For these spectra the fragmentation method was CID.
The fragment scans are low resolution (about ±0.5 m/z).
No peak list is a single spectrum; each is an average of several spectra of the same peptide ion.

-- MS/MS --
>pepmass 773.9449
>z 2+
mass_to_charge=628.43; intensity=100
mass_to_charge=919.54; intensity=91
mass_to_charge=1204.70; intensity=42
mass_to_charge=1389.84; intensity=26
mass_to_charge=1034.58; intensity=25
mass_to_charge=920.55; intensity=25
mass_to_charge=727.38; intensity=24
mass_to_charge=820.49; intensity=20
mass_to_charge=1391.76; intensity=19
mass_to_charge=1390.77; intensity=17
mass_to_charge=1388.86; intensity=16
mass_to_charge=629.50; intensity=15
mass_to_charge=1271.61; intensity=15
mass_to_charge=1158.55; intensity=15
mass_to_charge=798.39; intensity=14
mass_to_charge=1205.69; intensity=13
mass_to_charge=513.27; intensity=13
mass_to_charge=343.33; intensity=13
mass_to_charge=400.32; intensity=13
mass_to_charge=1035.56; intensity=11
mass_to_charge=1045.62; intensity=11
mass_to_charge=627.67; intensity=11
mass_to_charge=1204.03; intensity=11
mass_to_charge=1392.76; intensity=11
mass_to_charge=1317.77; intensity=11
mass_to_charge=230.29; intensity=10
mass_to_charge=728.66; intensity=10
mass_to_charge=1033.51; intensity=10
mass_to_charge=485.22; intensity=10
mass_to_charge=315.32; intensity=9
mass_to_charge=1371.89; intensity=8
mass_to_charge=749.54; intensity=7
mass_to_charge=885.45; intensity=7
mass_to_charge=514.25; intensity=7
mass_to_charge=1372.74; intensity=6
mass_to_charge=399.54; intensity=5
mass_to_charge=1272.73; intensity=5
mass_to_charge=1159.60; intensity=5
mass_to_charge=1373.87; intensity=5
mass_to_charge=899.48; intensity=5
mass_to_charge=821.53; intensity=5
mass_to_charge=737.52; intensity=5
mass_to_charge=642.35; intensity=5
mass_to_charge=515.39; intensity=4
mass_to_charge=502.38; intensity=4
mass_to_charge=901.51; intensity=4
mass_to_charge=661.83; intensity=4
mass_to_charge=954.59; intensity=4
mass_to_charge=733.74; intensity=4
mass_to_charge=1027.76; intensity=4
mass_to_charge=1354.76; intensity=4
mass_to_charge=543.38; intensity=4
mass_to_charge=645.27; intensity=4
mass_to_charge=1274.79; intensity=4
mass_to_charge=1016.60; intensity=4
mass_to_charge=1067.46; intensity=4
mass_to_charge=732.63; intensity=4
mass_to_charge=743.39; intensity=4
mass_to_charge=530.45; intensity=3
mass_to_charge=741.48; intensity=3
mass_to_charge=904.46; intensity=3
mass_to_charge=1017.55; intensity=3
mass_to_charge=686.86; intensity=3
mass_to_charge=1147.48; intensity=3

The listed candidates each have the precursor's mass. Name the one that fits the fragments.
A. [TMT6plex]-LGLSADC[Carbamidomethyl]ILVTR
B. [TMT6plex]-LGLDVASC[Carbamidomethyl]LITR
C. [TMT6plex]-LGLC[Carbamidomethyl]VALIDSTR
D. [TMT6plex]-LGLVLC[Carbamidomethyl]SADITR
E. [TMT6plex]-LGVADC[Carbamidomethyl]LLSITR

Option B. How many b and y ions match? 8 for A, 18 for B, 8 for C, 10 for D and 7 for E.

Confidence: high, 99%
Matched peaks:
502.38 → y4
749.54 → y6
820.49 → y7
919.54 → y8
1034.58 → y9
1204.70 → y11
343.33 → b1
400.32 → b2
513.27 → b3
628.43 → b4
727.38 → b5
798.39 → b6
885.45 → b7
1045.62 → b8
1158.55 → b9
901.51 → y8-H2O
1016.60 → y9-H2O
1354.76 → b11-H2O
315.32 → a1
629.50 → b4 M+1
821.53 → y7 M+1
920.55 → y8 M+1
1035.56 → y9 M+1
1159.60 → b9 M+1
1205.69 → y11 M+1